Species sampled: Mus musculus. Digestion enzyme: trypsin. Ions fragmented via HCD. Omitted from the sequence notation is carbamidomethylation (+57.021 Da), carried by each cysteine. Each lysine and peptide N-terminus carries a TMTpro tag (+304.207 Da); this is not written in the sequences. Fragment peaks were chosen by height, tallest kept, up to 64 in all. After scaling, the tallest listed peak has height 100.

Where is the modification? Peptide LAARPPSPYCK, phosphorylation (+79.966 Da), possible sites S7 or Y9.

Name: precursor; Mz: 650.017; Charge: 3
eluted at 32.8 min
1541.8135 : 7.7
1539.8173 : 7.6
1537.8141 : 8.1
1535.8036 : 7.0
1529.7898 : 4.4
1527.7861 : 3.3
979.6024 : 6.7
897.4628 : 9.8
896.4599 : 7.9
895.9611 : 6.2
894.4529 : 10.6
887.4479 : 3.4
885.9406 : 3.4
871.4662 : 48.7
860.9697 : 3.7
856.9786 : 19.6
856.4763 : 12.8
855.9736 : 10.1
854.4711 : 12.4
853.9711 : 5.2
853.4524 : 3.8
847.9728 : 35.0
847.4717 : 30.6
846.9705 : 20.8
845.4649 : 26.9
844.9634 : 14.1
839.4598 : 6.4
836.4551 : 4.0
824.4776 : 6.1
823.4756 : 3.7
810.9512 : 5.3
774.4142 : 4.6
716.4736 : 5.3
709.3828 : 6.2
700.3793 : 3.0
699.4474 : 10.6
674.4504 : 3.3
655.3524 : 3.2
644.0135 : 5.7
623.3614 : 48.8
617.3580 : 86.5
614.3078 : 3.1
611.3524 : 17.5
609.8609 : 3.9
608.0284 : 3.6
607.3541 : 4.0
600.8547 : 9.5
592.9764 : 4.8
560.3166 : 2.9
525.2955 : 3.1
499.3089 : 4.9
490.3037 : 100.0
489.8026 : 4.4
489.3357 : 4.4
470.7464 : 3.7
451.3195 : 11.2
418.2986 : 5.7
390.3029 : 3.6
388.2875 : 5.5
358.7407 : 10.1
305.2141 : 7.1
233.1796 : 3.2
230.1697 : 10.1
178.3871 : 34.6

Site = S7; peptide = LAARPPS(ph)PYCK. Fits S7, not Y9: y(3) at 774.4142 and y(4) at 871.4662.

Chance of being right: 99%
Assignments:
m/z 451.3195: y(1)
m/z 611.3524: y(2)
m/z 774.4142: y(3)
m/z 871.4662: y(4)
m/z 418.2986: b(1)
m/z 489.3357: b(2)
m/z 716.4736: b(4)
m/z 358.7407: b(4)++
m/z 853.4524: y(4)-H2O
m/z 470.7464: y(5)-H3PO4++
m/z 699.4474: b(4)-NH3
m/z 979.6024: b(7)-H3PO4
m/z 490.3037: b(7)-H3PO4++
m/z 700.3793: b(10)-H3PO4++
m/z 390.3029: a(1)
m/z 617.3580: prec-H3PO4+++
m/z 644.0135: prec-H2O+++
m/z 305.2141: intact tag